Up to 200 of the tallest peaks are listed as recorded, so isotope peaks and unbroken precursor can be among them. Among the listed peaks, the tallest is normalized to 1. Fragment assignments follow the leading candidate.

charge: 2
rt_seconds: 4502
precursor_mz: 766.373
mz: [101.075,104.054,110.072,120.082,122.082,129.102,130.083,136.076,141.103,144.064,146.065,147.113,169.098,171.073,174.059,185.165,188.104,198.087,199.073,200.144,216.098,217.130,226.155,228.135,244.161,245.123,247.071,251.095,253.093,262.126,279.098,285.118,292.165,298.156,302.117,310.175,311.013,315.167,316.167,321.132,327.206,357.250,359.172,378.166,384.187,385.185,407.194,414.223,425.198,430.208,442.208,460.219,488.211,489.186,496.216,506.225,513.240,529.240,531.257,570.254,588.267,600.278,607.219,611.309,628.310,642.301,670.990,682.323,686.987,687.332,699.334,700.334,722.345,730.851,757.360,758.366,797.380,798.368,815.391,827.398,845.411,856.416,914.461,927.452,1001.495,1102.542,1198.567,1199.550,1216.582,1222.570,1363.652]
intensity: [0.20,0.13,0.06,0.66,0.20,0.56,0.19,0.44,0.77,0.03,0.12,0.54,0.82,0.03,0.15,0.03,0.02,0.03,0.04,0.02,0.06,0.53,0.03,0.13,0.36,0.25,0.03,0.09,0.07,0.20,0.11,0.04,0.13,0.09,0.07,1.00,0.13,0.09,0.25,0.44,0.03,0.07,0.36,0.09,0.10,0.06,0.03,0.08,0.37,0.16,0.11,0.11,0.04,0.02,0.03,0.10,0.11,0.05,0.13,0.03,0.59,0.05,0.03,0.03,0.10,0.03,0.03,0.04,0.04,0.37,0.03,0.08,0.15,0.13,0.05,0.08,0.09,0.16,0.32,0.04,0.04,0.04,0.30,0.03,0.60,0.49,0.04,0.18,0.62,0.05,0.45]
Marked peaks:
147.113,y1
310.175,y2
425.198,y3
588.267,y4
687.332,y5
815.391,y6
914.461,y7
1001.495,y8
1102.542,y9
1216.582,y10
1363.652,y11
682.323,y11 2+
730.851,y12 2+
169.098,b2
316.167,b3
430.208,b4
531.257,b5
845.411,b8
1222.570,b11
129.102,y1-H2O
292.165,y2-H2O
407.194,y3-H2O
570.254,y4-H2O
797.380,y6-H2O
798.368,y6-NH3
1198.567,y10-H2O
1199.550,y10-NH3
722.345,y12-NH3 2+
298.156,b3-H2O
513.240,b5-H2O
600.278,b6-H2O
699.334,b7-H2O
700.334,b7-NH3
827.398,b8-H2O
927.452,b9-NH3
141.103,a2
757.360,prec-H2O 2+
188.104,int(NT-CO)
198.087,int(NT-H2O)
216.098,int(NT)
228.135,int(VQ)
279.098,int(YD)
315.167,int(SVQ)
359.172,int(PFN)
378.166,int(VYD)
460.219,int(PFNT)
506.225,int(QVYD)
120.082,imm. F
136.076,imm. Y
Peptide call: APFNTSVQVYDYK [almost certain]
Modifications: none
Chemical formula: C71H102N16O22
Backbone bonds with an ion: 12 of 12
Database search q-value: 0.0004
Source protein: Major vault protein (GSPATT00028751001, A0BGP9)
Residues: 465-477
Organism: Paramecium tetraurelia
Observed mass: 1530.731 Da

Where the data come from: In terms of species, the sample is from Paramecium tetraurelia. The study examines the role of the Spt4-Spt5 elongation complex in germline non-coding transcription during meiosis in Paramecium tetraurelia. Cells expressing 3xFLAG-tagged Spt4mB or Spt5m, and control cells, were harvested at the start of the sexual cycle, and anti-FLAG pull-downs were analysed by mass spectrometry to identify interacting proteins. Recorded for this sample: material: whole-cell extract; time: beginning of sexual cycle (meiosis); medium: WGP medium, then starved; extract: anti-FLAG immunoprecipitate. The digest was prepared with trypsin. Data acquired on Q Exactive.